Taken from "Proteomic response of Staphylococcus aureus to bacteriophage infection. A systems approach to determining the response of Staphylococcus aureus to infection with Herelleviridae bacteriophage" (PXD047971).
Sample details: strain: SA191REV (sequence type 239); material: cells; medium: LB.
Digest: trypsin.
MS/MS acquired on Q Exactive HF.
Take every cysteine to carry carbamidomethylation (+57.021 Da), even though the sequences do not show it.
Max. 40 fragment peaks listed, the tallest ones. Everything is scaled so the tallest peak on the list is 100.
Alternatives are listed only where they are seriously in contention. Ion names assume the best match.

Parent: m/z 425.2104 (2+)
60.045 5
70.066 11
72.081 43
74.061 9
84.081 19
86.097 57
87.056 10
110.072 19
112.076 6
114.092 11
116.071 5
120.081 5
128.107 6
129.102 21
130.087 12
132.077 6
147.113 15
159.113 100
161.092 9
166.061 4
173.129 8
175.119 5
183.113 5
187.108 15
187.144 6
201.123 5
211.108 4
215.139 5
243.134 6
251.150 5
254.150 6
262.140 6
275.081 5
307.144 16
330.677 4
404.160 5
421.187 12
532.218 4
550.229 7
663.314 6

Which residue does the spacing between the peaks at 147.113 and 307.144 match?
The peaks are 160.031 apart, matching cysteine (C) with carbamidomethylation with residue mass 160.031.

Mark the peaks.
60.05: a1+, 72.08: immonium V, 84.08: immonium K-NH3, 86.10: immonium L/I, 87.06: immonium N, 129.10: y1-H2O+, 130.09: y1-NH3+, 147.11: y1+, 159.11: a2+, 187.11: b2+, 215.14: internal LE-CO, 243.13: internal LE, 275.08: internal NC, 307.14: y2+, 404.16: y3-NH3+, 421.19: y3+, 532.22: y4-H2O+, 550.23: y4+, 663.31: y5+

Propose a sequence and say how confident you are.
  SVLENCK	99%